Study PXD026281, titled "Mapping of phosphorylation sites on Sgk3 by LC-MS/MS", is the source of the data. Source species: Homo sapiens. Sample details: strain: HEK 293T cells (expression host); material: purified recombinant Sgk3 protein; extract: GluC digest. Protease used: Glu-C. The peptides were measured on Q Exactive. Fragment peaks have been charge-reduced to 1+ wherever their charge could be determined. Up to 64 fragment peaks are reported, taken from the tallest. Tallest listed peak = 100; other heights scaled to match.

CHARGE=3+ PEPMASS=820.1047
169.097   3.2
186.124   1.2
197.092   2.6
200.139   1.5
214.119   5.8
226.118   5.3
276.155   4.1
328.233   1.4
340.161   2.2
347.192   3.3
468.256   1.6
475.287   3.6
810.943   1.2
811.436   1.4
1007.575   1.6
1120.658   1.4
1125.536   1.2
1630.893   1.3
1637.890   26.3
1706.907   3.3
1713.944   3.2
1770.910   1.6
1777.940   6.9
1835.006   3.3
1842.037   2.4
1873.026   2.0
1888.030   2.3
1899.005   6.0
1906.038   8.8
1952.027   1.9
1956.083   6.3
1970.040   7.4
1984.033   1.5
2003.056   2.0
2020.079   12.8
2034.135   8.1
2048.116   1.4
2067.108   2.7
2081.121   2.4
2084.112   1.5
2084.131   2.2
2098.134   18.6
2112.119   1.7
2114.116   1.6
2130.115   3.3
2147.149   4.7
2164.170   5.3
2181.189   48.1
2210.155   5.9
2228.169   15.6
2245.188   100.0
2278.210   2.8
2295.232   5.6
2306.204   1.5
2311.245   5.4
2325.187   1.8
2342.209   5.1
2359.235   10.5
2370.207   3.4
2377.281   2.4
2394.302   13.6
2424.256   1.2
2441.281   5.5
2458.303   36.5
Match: VNPQNKAARLQISM[Oxidation]C[Carbamidomethyl]QKKAKE
How sure: 0.99
Bond coverage: 11 of 20; Protein match: Peptidyl-prolyl cis-trans isomerase FKBP5 (FKBP5, Q13451); Organism: Homo sapiens; Precursor neutral mass: 2457.292 Da; Stretches of unproven order: P3-Q4, A8-I12, S13-K17
Fragment annotation: 276.16 (y2), 347.19 (y3), 475.29 (y4), 1125.54 (y9), 1706.91 (y14), 1777.94 (y15), 1906.04 (y16), 2020.08 (y17), 2245.19 (y19), 2359.24 (y20), 214.12 (b2), 1984.03 (b17), 2112.12 (b18), 2311.25 (b20), 1713.94 (y15-CH4SO), 1842.04 (y16-CH4SO), 1888.03 (y16-H2O), 1956.08 (y17-CH4SO), 2003.06 (y17-NH3), 2084.13 (y18-CH4SO), 2130.12 (y18-H2O), 2181.19 (y19-CH4SO), 2228.17 (y19-NH3), 2295.23 (y20-CH4SO), 2342.21 (y20-NH3), 197.09 (b2-NH3), 2048.12 (b18-CH4SO), 186.12 (a2), 2084.11 (a18), 2458.30 (prec), 200.14 (int KA), 226.12 (int PQ), 328.23 (int KKA), 340.16 (int NPQ), 468.26 (int PQNK)